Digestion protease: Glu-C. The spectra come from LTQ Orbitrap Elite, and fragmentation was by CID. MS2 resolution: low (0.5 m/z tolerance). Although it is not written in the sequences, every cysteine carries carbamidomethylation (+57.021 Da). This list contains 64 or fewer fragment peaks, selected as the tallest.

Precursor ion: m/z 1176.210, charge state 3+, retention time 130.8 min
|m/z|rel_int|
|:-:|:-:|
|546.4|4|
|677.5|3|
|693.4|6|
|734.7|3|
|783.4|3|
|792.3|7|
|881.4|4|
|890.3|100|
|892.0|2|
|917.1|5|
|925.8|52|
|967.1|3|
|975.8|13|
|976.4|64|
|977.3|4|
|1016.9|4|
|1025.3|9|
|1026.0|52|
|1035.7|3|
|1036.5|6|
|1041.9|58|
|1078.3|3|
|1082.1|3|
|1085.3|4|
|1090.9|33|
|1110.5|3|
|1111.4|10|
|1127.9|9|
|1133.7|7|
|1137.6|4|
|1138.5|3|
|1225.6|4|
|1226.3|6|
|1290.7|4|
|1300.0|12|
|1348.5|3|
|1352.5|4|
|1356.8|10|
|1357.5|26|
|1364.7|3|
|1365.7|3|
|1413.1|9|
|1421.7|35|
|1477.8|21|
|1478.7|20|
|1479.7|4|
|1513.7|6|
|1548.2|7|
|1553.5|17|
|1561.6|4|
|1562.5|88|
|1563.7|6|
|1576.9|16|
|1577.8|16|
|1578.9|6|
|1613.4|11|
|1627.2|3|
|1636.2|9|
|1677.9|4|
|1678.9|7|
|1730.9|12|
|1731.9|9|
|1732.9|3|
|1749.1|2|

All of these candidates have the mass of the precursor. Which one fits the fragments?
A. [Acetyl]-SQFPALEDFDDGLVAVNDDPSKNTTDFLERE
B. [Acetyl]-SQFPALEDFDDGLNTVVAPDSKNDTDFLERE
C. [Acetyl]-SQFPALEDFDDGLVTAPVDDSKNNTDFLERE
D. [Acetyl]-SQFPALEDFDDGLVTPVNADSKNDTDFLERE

C: [Acetyl]-SQFPALEDFDDGLVTAPVDDSKNNTDFLERE.

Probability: 0.99
Peak identities: {"y4": 546.4, "y5": 693.4, "y15++": 890.3, "y16++": 925.8, "y17-H2O++": 967.1, "y17++": 976.4, "y18++": 1025.3, "y28+++": 1041.9, "y19++": 1082.1, "y29+++": 1090.9, "y20++": 1110.5, "y9": 1137.6, "y9 isotope": 1138.5, "y22++": 1225.6, "y11": 1352.5, "y24++": 1356.8, "b12": 1364.7, "y26++ or b13": 1477.8, "b14": 1576.9, "b14 isotope": 1577.8, "b15": 1677.9, "b16-H2O": 1730.9, "b16-H2O isotope": 1731.9}